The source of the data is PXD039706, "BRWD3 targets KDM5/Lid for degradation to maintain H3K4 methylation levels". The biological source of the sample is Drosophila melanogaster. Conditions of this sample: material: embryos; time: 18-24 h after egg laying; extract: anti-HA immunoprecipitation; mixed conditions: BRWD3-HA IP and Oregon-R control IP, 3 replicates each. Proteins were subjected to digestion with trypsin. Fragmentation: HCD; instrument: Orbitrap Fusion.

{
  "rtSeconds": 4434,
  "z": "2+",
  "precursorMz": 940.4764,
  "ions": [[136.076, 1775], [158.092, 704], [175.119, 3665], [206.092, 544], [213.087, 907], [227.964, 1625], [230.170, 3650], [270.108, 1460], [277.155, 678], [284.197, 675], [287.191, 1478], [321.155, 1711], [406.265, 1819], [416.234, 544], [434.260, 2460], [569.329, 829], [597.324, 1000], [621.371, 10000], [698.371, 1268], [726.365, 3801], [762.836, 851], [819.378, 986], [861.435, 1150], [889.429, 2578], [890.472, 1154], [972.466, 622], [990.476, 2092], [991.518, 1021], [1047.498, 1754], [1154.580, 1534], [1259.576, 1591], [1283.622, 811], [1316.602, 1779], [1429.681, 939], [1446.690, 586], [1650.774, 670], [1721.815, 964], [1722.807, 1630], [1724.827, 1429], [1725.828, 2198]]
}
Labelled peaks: 136.076: imm Y; 158.092: y1-NH3; 175.119: y1; 213.087: int PD; 230.170: cleaved tag; 270.108: int GPD; 277.155: int LY; 284.197: int GIL; 287.191: b1; 321.155: y2-NH3; 406.265: a2; 434.260: b2; 569.329: a3; 597.324: b3; 621.371: y5; 698.371: a4; 726.365: b4; 861.435: a5; 889.429: b5; 890.472: y8; 972.466: b6-H2O; 990.476: b6; 991.518: y9; 1047.498: b7; 1154.580: y10; 1259.576: b9; 1283.622: y11; 1316.602: b10; 1429.681: b11; 1446.690: y12
Hits: {"(+229.16)-GFYEYTGPDGILYR": 0.99}
Monoisotopic mass: 1878.9355 Da; Precursor error: +1.5 ppm; Intensity explained: 83%; Bond coverage: 11 of 13; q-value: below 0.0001